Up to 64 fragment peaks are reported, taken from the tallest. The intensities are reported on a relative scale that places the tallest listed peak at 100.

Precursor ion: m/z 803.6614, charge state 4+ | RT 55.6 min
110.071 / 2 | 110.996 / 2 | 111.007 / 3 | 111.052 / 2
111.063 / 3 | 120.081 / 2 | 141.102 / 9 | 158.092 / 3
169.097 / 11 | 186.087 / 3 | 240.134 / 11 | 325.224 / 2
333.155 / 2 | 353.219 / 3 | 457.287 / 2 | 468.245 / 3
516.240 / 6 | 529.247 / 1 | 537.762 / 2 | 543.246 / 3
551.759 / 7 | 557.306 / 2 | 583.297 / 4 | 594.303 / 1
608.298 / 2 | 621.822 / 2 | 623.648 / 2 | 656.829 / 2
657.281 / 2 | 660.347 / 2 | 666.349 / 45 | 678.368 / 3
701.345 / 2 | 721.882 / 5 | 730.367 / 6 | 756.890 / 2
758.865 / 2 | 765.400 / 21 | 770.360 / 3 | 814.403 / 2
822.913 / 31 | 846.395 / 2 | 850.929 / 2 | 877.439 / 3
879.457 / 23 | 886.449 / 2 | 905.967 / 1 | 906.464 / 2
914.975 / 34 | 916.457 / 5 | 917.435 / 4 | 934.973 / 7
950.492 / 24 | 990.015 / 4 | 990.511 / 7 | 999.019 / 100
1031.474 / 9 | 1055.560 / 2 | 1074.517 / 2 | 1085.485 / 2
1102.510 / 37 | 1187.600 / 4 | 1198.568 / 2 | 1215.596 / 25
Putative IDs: {"NAFLHFWDALPAALDSSLEEIEREGRPK": "very high, 99%"}
Elemental formula: C145H219N39O44
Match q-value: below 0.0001
Protein's organism: Akkermansia muciniphila
Residues whose order the peaks leave open: N1-A2, L4-H5, W7-D8, E20-E24, G25-K28
Identified fragments: {"imm H": 110.071, "imm F": 120.081, "internal PA-CO": 141.102, "a2": 158.092, "internal PA": 169.097, "b2": 186.087, "internal PAA": 240.134, "b3": 333.155, "internal ALPA": 353.219, "y4": 457.287, "internal PAALD": 468.245, "b8++": 516.240, "b9-NH3++": 543.246, "b9++": 551.759, "y9++": 557.306, "b5": 583.297, "b10++": 608.298, "y10++": 621.822, "b11++": 656.829, "y18+++": 666.349, "y11++": 678.368, "y12++": 721.882, "b6": 730.367, "y13-NH3++": 756.890, "y13++": 765.400, "y14-NH3++": 814.403, "y14++": 822.913, "y15++": 879.457, "y16-H2O++": 905.967, "y16-NH3++": 906.464, "y16++": 914.975, "y17++": 950.492, "y18-H2O++": 990.015, "y18-NH3++": 990.511, "y18++": 999.019, "b8": 1031.474, "y19++": 1055.560, "a9": 1074.517, "b9-NH3": 1085.485, "b9": 1102.510, "a10": 1187.600, "b10-NH3": 1198.568, "b10": 1215.596}

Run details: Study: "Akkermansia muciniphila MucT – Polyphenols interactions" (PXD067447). The biological source of the sample is Akkermansia muciniphila ATCC BAA-835. Digestion protease: trypsin. Mass spectrometer Orbitrap Exploris 480, fragmentation HCD.